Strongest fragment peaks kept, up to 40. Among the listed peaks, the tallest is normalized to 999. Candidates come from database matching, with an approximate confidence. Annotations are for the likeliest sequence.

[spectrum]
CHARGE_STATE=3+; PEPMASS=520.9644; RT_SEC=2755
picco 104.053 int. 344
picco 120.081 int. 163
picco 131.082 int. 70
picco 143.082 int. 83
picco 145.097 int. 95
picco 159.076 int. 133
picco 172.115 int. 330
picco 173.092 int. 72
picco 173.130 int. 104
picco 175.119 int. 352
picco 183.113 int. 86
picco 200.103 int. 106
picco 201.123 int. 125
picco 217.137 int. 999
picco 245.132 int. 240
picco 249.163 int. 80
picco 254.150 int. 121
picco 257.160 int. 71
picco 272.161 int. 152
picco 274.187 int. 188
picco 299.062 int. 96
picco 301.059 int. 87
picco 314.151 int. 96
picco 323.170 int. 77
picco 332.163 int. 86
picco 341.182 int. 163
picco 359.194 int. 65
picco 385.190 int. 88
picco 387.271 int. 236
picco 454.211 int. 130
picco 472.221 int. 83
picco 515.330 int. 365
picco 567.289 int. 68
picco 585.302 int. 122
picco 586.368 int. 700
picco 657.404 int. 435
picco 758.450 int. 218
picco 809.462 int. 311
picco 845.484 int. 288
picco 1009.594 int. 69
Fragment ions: 175.119 [y1 +R], 274.187 [y2 +V], 387.271 [y3 +I], 515.330 [y4 +Q], 586.368 [y5 +A], 657.404 [y6 +A], 758.450 [y7 +T], 845.484 [y8 +S], 245.132 [b2 +ML], 332.163 [b3 +S], 257.160 [y2-NH3], 314.151 [b3-H2O], 385.190 [b4-H2O], 585.302 [b6-H2O], 217.137 [a2], 131.082 [internal SA-CO], 143.082 [internal AA], 145.097 [internal TA-CO], 159.076 [internal SA], 173.092 [internal TA], 173.130 [internal LS-CO], 183.113 [internal LS-H2O], 200.103 [internal AQ], 201.123 [internal LS], 254.150 [internal LSA-H2O], 272.161 [internal LSA], 359.194 [internal SALS], 104.053 [imm M]
Candidate sequences:
* MLSALSLSTAAQIVR - 99%
Mods: none; Chemical formula: C67H121N19O21S; Calculated monoisotopic mass: 1559.8705 Da; Matched intensity: 78%; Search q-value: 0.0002; Observed mass: 1559.871 Da

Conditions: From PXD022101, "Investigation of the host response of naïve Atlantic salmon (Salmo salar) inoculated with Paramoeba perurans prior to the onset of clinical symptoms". Organism of origin: Salmo salar. The sample: material: blood serum. Proteolytic enzyme: trypsin. Setup: Q Exactive, HCD.